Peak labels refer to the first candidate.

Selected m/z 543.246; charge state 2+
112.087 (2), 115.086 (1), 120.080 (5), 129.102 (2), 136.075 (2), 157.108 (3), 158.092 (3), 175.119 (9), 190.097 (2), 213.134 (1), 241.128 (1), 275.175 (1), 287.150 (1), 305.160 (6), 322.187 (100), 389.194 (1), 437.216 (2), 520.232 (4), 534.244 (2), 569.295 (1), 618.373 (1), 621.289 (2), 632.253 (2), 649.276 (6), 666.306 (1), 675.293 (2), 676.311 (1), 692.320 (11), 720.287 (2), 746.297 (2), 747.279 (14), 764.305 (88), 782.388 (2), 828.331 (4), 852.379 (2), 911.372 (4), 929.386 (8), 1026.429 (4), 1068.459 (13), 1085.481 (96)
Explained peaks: 175.119 (y1 +R), 322.187 (y2 +F), 437.216 (y3 +D), 828.331 (y6 +MME), 929.386 (y7 +T), 389.194 (b3 +RTM), 520.232 (b4 +M), 649.276 (b5 +E), 764.305 (b6 +D), 911.372 (b7 +F), 157.108 (y1-18), 158.092 (y1-17), 305.160 (y2-17), 241.128 (b2-17), 632.253 (b5-17), 746.297 (b6-18), 747.279 (b6-17), 534.244 (precursor-18^2+), 1085.481 (precursor), 112.087 (imm(R-17)), 120.080 (imm(F))
First choice: RTMMEDFR
P(correct): 0.99
PTMs: none
Monoisotopic mass: 1084.4794 Da
Bonds covered: 7 of 7
Neutral mass: 1084.477 Da
Residues the ladder does not order: none

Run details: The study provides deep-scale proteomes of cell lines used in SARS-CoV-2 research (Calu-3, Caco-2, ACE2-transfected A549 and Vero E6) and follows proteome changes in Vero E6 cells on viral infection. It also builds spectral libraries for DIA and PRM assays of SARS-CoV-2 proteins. Digestion protease: trypsin. MS instrument: Orbitrap Fusion Lumos.